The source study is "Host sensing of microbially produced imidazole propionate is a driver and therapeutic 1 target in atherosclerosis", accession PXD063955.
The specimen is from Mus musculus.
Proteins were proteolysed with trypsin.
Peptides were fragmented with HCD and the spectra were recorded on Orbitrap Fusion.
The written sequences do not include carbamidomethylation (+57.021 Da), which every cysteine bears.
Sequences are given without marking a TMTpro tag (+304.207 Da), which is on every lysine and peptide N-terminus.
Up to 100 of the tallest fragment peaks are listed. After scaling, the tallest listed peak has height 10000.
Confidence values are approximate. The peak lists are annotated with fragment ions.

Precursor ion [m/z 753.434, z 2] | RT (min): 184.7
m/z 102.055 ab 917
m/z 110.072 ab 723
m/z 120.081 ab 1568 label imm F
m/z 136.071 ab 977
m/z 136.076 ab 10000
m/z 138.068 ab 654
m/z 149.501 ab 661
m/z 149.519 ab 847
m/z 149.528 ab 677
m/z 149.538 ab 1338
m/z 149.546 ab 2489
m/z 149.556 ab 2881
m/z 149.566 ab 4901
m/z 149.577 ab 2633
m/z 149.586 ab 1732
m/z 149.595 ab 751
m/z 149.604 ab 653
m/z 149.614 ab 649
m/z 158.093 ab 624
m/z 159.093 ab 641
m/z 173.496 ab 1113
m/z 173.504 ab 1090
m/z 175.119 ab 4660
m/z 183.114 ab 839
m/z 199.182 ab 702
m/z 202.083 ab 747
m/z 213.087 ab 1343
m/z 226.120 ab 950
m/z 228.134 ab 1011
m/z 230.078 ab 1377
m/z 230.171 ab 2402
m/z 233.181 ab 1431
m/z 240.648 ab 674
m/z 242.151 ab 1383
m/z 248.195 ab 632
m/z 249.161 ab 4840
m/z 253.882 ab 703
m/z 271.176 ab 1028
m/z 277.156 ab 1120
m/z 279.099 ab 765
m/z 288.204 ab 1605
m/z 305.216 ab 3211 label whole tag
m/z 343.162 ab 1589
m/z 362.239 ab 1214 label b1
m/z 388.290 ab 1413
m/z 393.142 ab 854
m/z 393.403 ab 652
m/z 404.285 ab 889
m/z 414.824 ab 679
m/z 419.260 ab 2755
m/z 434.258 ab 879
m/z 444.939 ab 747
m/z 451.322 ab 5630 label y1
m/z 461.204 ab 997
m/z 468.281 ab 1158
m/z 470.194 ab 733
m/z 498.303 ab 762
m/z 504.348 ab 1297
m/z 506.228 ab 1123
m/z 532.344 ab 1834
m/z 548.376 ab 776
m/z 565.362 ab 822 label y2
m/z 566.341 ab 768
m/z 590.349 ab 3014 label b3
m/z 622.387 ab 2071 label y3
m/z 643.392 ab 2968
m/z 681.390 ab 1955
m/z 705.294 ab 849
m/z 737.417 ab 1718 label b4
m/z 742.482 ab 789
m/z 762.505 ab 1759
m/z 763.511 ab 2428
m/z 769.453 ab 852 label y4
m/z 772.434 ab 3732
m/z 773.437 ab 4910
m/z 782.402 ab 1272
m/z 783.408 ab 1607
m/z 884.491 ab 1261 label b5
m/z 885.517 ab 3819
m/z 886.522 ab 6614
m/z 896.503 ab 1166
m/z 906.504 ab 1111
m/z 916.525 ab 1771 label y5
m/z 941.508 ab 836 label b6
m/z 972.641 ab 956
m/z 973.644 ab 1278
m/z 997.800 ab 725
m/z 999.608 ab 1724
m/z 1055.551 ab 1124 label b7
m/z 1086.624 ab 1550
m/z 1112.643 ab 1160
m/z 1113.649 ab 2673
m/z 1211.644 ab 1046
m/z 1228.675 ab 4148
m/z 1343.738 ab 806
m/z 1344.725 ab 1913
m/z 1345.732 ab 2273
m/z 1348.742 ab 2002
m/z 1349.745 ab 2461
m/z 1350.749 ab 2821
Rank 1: GLDFFGNK [fairly high]
PTMs: only the fixed ones
Elemental formula: C58[13C]14H110N12[15N]4O18
Bonds covered: 6 of 7
From protein: Probable ATP-dependent RNA helicase DDX52 (Ddx52, Q8K301)
Residues: 45-52
Stretches of unproven order: L2-D3